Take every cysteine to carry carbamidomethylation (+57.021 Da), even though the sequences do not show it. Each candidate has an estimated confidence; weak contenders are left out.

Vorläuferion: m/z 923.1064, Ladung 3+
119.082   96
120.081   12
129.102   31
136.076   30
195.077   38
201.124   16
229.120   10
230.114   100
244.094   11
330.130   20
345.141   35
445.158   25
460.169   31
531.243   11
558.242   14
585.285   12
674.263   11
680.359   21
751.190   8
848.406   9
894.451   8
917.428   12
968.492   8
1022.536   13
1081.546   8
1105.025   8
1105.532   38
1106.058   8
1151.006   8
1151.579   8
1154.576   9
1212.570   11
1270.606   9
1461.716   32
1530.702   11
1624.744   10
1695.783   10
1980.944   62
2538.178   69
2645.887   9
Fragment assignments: y6 (680.36) | y8 (894.45) | y9 (1022.54) | y10 (1151.58) | y12 (1461.72) | y14 (1695.78) | y14 2+ (848.41) | y17 (1980.94) | y19 2+ (1105.03) | y20 2+ (1154.58) | y22 (2538.18) | b2 (230.11) | b3 (345.14) | b4 (460.17) | b6 (674.26) | parent-NH3 3+ (917.43) | internal SL (201.12) | internal QD (244.09) | internal DDV (330.13) | F immonium (120.08) | Y immonium (136.08)
Best match: TQDDVDIADVAYYFEKDVKGESLF [near certain, 99%]
Mass error: +2.2 ppm
Matched intensity: 59%
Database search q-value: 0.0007
Measured neutral mass: 2766.297 Da
Residues whose order the peaks leave open: T1-Q2, A8-V10, A11-Y12, Y13-F14, D17-V18, K19-F24

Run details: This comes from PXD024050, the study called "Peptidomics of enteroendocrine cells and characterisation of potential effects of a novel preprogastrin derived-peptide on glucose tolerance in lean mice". Sample from Mus musculus. Was there a digestion step? No, the peptides were measured without protease treatment. MS instrument: Q Exactive.